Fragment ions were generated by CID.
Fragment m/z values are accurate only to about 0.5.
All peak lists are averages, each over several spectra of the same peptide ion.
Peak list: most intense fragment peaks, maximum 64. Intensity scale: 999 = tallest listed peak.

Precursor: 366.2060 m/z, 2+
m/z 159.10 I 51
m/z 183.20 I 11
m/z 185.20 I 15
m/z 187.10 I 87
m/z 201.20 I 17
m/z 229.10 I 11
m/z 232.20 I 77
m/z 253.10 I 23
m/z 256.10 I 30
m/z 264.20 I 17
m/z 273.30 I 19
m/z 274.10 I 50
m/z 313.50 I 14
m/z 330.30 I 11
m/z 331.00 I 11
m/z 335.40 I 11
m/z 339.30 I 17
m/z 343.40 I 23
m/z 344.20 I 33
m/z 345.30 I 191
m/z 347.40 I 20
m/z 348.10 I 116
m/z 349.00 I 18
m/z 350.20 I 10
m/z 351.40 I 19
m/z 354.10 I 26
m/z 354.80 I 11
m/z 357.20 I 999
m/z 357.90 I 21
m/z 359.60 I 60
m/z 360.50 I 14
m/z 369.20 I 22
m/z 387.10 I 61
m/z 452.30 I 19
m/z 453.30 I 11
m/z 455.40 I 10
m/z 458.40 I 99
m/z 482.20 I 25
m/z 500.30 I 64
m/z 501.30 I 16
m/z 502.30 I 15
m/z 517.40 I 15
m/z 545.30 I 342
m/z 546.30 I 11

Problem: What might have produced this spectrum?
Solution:
1) DASLIGR - 0.95

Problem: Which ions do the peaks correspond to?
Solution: 357.20: p-H2O++; 545.30: y5+; 345.30: y3+; 458.40: y4+; 187.10: b2+; 232.20: y2+; 500.30: b5+; 387.10: b4+; 159.10: a2+; 274.10: b3+; 256.10: b3-H2O+; 482.20: b5-H2O+; 369.20: b4-H2O+; 501.30: b5+ isotope; 546.30: y5+ isotope

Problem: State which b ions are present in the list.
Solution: b2, b3, b4 and b5.

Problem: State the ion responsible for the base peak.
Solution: Assignment for m/z 357.20: p-H2O++, i.e. the whole peptide after loss of water.